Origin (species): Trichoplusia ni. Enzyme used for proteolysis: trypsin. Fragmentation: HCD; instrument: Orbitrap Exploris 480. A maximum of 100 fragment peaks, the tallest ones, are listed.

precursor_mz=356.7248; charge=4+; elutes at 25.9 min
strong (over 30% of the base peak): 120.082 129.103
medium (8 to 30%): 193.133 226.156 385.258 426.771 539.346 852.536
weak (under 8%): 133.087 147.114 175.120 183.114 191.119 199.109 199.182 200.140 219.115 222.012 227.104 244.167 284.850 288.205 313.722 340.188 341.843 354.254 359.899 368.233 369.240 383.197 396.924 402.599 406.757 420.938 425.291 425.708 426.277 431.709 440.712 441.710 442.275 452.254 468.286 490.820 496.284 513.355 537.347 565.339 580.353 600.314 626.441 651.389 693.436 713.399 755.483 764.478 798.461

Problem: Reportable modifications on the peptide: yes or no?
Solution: Negative.

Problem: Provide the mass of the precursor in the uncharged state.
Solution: The expression (m/z − 1.00728) × 4 evaluates to 1422.870 Da.

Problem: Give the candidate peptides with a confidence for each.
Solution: FAKPKPEIKPLR - confident

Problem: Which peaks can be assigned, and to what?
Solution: 120.082 (imm(F)) | 175.120 (y(1)) | 191.119 (a(2)) | 193.133 (y(3)^2+) | 199.109 (internal-PE-28) | 200.140 (internal-AK) | 219.115 (b(2)) | 226.156 (internal-KP) | 227.104 (internal-PE) | 284.850 (y(7)^3+) | 288.205 (y(2)) | 313.722 (y(5)^2+) | 340.188 (internal-PEI) | 354.254 (internal-KPK) | 359.899 (y(9)^3+) | 368.233 (y(3)-17) | 369.240 (y(6)-18^2+) | 385.258 (y(3)) | 402.599 (y(10)^3+) | 425.291 (internal-AKPK) | 426.277 (y(11)^3+) | 426.771 (y(7)^2+) | 452.254 (internal-PKPE) | 468.286 (internal-KPEI) | 490.820 (y(8)^2+) | 513.355 (y(4)) | 539.346 (y(9)^2+) | 565.339 (internal-PKPEI) | 626.441 (y(5)) | 693.436 (internal-PKPEIK) | 755.483 (y(6)) | 798.461 (b(7)) | 852.536 (y(7))

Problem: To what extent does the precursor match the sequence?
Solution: The calculated value is m/z 356.7251, and the resulting error is -0.7 ppm.

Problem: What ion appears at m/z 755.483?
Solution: Identity of m/z 755.483: y(6) - the last 6 residues (EIKPLR), charge 1+.